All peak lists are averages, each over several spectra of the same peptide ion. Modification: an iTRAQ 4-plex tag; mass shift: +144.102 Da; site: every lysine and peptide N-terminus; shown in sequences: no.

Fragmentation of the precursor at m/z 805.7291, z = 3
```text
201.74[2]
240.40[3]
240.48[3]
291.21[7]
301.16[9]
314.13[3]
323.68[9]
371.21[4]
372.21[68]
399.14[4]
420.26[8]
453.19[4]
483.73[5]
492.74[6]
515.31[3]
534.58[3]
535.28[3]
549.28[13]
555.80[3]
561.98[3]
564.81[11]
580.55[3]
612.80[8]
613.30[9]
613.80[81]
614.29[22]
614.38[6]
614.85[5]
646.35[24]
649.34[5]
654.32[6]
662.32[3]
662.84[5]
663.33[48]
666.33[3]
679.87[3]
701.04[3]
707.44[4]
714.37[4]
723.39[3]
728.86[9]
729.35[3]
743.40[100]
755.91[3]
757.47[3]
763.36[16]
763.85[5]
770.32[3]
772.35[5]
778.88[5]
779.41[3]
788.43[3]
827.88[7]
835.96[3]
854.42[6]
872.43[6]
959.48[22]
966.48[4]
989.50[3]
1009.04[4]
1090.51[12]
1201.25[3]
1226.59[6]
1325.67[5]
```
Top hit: SS[Phospho]PKSEIEVMSEPPEEK
Conf.: moderate
Close rivals: S[Phospho]SPKSEIEVMSEPPEEK (very low)
These differ only in where the modification sits.
Species: Mus musculus
Marked peaks (first sequence):
```text
201.74[2] (?)
240.40[3] (?)
240.48[3] (?)
291.21[7] (y1)
301.16[9] (b2-H3PO4)
314.13[3] (internal-SEP)
323.68[9] (y4++)
371.21[4] (?)
372.21[68] (y5++)
399.14[4] (b2)
420.26[8] (y2)
453.19[4] (internal-EPPE)
483.73[5] (b6-H2O++)
492.74[6] (b6++)
515.31[3] (?)
534.58[3] (?)
535.28[3] (?)
549.28[13] (b7++)
555.80[3] (?)
561.98[3] (?)
564.81[11] (b8-H3PO4++)
580.55[3] (?)
612.80[8] (?)
613.30[9] (?)
613.80[81] (b8++)
614.29[22] (b8++ iso1)
614.38[6] (?)
614.85[5] (?)
646.35[24] (y4)
649.34[5] (?)
654.32[6] (b9-H2O++)
662.32[3] (?)
662.84[5] (?)
663.33[48] (b9++)
666.33[3] (?)
679.87[3] (b10-H3PO4++)
701.04[3] (?)
707.44[4] (?)
714.37[4] (?)
723.39[3] (b11-H3PO4++)
728.86[9] (b10++)
729.35[3] (b10++ iso1)
743.40[100] (y5)
755.91[3] (?)
757.47[3] (?)
763.36[16] (b11-H2O++)
763.85[5] (b11-NH3++)
770.32[3] (?)
772.35[5] (?)
778.88[5] (?)
779.41[3] (?)
788.43[3] (?)
827.88[7] (b12-H2O++)
835.96[3] (?)
854.42[6] (?)
872.43[6] (?)
959.48[22] (y7)
966.48[4] (?)
989.50[3] (?)
1009.04[4] (y15++)
1090.51[12] (y8)
1201.25[3] (?)
1226.59[6] (b8)
1325.67[5] (b9)
```

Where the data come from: The sample was sourced from Mus musculus. Method used for fragmentation: HCD.